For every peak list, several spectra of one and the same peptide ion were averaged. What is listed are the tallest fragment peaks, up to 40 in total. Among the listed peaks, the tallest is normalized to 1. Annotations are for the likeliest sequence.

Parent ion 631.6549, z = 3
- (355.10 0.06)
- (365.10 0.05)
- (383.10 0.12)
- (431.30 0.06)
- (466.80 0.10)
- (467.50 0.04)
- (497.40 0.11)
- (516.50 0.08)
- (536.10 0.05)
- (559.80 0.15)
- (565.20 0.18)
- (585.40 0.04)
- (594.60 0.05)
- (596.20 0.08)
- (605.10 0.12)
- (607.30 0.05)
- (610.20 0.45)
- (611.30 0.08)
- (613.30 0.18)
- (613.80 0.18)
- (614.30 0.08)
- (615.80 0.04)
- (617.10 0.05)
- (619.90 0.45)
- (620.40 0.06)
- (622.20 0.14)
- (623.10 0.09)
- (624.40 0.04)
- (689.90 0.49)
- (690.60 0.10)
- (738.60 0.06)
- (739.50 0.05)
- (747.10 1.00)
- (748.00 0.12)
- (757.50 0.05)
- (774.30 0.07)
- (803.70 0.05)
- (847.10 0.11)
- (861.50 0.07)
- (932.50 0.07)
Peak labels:
747.10,y13++
689.90,y12++
610.20,b6-H2O
565.20,y15+++
559.80,y10++
383.10,b4-H2O
847.10,y15++
466.80,y8++
861.50,y7
932.50,y8
774.30,y6
803.70,y14++
Peptide candidates:
* EASINIFSVASGHLYER - 99%
Molecular formula: C84H129N23O27
Intensity explained: 53%
Backbone bonds with an ion: 8 of 16
Protein: UDP-glucose:glycoprotein glucosyltransferase (gpt1, Q09140)
Residues: 1154-1170

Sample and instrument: Sample species: Schizosaccharomyces pombe. Which fragmentation method? CID. MS2 resolution: low (0.5 m/z tolerance).